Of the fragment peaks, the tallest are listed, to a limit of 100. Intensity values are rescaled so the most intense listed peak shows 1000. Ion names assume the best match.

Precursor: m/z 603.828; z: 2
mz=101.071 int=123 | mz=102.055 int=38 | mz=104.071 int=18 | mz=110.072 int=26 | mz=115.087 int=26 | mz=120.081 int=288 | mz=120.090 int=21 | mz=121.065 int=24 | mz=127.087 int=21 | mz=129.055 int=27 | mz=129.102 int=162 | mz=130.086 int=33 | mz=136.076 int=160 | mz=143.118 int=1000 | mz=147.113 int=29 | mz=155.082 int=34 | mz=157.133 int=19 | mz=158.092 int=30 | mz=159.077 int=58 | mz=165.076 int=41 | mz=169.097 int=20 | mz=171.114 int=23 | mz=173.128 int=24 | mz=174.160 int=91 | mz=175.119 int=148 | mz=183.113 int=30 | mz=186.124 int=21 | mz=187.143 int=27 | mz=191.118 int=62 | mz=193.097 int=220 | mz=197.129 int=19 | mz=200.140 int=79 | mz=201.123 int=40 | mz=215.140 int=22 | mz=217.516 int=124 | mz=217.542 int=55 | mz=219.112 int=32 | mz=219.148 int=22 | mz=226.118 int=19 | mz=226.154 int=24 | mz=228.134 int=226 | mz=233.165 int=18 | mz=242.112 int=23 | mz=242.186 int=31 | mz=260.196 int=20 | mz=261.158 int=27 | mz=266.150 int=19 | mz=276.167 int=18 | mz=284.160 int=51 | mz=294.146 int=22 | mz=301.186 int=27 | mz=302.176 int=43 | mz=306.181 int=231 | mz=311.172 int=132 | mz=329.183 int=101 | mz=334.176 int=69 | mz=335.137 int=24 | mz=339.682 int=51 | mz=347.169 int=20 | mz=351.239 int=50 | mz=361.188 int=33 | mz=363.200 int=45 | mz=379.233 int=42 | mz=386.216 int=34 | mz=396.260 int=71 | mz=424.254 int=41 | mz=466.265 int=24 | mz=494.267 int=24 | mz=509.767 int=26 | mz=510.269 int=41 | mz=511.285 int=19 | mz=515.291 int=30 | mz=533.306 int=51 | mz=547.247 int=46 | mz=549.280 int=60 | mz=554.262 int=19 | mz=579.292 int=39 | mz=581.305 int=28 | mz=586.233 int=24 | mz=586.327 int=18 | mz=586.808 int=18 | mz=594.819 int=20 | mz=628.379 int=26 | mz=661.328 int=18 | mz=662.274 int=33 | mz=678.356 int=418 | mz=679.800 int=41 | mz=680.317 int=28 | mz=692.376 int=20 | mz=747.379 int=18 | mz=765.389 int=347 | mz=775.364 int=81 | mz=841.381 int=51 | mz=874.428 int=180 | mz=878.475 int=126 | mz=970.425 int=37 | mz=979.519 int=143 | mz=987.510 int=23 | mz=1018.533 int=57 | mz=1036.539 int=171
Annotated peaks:
m/z 175.12: y1
m/z 276.17: y2
m/z 363.20: y3
m/z 510.27: y4
m/z 581.31: y5
m/z 678.36: y6
m/z 339.68: y6(2+)
m/z 765.39: y7
m/z 878.48: y8
m/z 979.52: y9
m/z 1036.54: y10
m/z 171.11: b1
m/z 228.13: b2
m/z 329.18: b3
m/z 158.09: y1-NH3
m/z 661.33: y6-NH3
m/z 747.38: y7-H2O
m/z 1018.53: y10-H2O
m/z 509.77: y10-H2O(2+)
m/z 311.17: b3-H2O
m/z 424.25: b4-H2O
m/z 511.29: b5-H2O
m/z 143.12: a1
m/z 200.14: a2
m/z 301.19: a3
m/z 594.82: precursor-H2O(2+)
m/z 159.08: internal GT
m/z 169.10: internal PA
m/z 173.13: internal LS-CO
m/z 183.11: internal LS-H2O
m/z 187.14: internal TL-CO
m/z 191.12: internal AF-CO
m/z 197.13: internal TL-H2O
m/z 201.12: internal LS
m/z 215.14: internal TL
m/z 219.11: internal AF
m/z 120.08: immonium F
ID: [Carbamidomethyl]-LGTLSPAFSTR (0.85)
Modified residues: carbamidomethylation on the N-terminus | Elemental formula: C53H87N15O17 | Bonds covered: 10 of 10 | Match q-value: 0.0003 | Species: Homo sapiens | Precursor neutral mass: 1205.641 Da

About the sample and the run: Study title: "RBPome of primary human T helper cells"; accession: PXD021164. The origin of the sample is Homo sapiens. Sample details: material: CD4+ T helper cells (TH0 culture); treatment: UV crosslinking; extract: oligo-dT RNA interactome capture eluate, RNase treated. Protein cleavage by trypsin. Measured on Q Exactive HF (HCD).